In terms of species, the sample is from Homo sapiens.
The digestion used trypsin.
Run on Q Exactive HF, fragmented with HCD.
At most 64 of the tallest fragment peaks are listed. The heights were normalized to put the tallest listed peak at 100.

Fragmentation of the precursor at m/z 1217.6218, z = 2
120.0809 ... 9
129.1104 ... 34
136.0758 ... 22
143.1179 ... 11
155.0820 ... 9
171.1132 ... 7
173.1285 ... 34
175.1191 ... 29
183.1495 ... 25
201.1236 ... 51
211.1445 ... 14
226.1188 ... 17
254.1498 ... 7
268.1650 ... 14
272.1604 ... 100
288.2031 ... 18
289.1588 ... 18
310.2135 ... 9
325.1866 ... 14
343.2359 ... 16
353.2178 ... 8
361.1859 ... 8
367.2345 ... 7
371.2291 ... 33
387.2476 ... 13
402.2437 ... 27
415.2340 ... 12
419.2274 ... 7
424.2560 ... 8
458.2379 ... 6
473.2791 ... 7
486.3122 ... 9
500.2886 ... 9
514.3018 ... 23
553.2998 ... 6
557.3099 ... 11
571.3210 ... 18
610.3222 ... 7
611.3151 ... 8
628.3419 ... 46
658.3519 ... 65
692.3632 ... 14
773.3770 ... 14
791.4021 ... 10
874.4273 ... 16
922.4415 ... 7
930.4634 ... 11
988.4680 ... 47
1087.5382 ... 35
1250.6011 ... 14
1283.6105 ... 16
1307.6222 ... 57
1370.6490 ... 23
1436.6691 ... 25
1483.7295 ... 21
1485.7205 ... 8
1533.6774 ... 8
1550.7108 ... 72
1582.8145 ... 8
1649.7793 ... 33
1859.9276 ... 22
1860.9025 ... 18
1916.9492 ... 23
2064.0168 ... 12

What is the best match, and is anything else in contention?
SIAVFGPIVNEGYVNTDSGPELR [very strong]

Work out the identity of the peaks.
175.1191: y1 | 288.2031: y2 | 514.3018: y4 | 571.3210: y5 | 658.3519: y6 | 773.3770: y7 | 874.4273: y8 | 988.4680: y9 | 1087.5382: y10 | 1250.6011: y11 | 1307.6222: y12 | 1436.6691: y13 | 1550.7108: y14 | 1649.7793: y15 | 1859.9276: y17 | 930.4634: y17++ | 1916.9492: y18 | 2064.0168: y19 | 201.1236: b2 | 272.1604: b3 | 371.2291: b4 | 1533.6774: y14-NH3 | 254.1498: b3-H2O | 353.2178: b4-H2O | 500.2886: b5-H2O | 557.3099: b6-H2O | 173.1285: a2 | 343.2359: a4 | 143.1179: AV-CO internal | 155.0820: GP internal | 171.1132: AV internal | 183.1495: PI-CO internal | 211.1445: PI internal | 268.1650: GPI internal | 310.2135: PIV internal | 367.2345: GPIV internal | 415.2340: FGPI internal | 424.2560: PIVN internal | 553.2998: PIVNE internal | 610.3222: PIVNEG internal | 120.0809: F immonium | 136.0758: Y immonium

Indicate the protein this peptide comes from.
Synaptogyrin-3 (SYNGR3, O43761), residues 36 to 58.

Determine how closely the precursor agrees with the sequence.
The m/z calculates to 1217.6161, so the error is +4.7 ppm.

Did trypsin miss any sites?
None.